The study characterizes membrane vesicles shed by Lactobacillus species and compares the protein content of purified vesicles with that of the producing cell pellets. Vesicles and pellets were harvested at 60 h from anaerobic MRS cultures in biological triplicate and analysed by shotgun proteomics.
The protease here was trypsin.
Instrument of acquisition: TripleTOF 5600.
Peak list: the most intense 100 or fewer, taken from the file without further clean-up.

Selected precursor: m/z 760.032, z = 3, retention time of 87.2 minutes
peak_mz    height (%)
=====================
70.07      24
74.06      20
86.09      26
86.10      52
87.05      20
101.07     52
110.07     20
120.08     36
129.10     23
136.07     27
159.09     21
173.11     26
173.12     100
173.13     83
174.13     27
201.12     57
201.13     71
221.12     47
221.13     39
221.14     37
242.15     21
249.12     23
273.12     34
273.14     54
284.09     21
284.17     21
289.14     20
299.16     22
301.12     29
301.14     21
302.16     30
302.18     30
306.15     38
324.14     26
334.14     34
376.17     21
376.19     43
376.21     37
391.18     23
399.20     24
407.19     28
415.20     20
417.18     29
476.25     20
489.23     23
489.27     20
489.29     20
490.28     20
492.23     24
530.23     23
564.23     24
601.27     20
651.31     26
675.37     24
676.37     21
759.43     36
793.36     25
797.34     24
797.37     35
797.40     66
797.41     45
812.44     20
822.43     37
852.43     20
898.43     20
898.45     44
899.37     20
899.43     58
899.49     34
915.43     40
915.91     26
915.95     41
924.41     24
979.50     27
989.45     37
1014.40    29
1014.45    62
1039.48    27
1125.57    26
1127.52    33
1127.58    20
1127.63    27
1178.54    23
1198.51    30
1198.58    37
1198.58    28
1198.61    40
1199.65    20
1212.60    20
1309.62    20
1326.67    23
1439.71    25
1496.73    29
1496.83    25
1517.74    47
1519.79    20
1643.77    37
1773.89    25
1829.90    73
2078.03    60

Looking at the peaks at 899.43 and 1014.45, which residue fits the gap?
Gap 115.02: aspartate (D), residue mass 115.03.

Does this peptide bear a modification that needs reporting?
No, none.

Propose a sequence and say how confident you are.
TVTFGEFGLQALDSHWISNR (99%)

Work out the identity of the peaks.
86.10 imm. L/I; 87.05 imm. N; 101.07 imm. Q; 110.07 imm. H; 120.08 imm. F; 159.09 imm. W; 173.13 a2; 201.13 b2; 284.17 b3-18; 302.18 b3; 334.14 int. FGE; 376.19 y3; 489.27 y4; 675.37 y5; 676.37 y5 13C; 793.36 b15-18^2; 812.44 y6; 822.43 y14^2; 899.43 y7; 915.43 y16^2; 1014.45 y8; 1039.48 y18^2; 1127.58 y9; 1198.61 y10; 1309.62 y11-17; 1326.67 y11; 1439.71 y12; 1496.73 y13; 1643.77 y14; 1829.90 y16; 2078.03 y18

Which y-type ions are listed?
y3, y4, y5, y6, y7, y8, y9, y10, y11, y12, y13, y14, y16 and y18.